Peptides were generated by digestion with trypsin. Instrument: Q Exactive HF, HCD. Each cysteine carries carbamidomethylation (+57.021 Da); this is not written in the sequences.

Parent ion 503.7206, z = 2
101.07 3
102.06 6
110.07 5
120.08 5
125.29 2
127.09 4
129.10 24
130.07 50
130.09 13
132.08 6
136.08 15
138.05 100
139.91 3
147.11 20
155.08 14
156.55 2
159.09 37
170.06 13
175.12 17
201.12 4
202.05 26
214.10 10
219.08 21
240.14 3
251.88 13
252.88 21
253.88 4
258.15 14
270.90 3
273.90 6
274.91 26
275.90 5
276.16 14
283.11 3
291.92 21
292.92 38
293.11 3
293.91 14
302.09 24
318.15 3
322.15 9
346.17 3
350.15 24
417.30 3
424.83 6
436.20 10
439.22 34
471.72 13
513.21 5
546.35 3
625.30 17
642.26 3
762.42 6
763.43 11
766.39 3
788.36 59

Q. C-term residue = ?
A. That is lysine (K).

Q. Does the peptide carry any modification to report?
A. Yes, specifically oxidation on M2.

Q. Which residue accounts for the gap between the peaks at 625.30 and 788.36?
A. The gap comes to 163.06. The residue that fits is tyrosine (Y), residue mass 163.06.

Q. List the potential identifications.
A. AM[Oxidation]YWYEK
Posterior probability: 99%
Could also be: none in contention

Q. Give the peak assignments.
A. imm. E 102.06 | y1-H2O 129.10 | y1-NH3 130.09 | imm. Y 136.08 | y1 147.11 | b2-CH4SO 155.08 | imm. W 159.09 | b2 219.08 | y2-H2O 258.15 | y2 276.16 | b3-CH4SO 318.15 | y3 439.22 | prec-CH4SO++ 471.72 | internal-YWY 513.21 | y4 625.30 | internal-YWYE 642.26 | y5 788.36

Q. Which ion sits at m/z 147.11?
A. Ion y1 is the peak at m/z 147.11: the last residue (K), charge 1+.

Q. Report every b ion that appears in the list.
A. b2.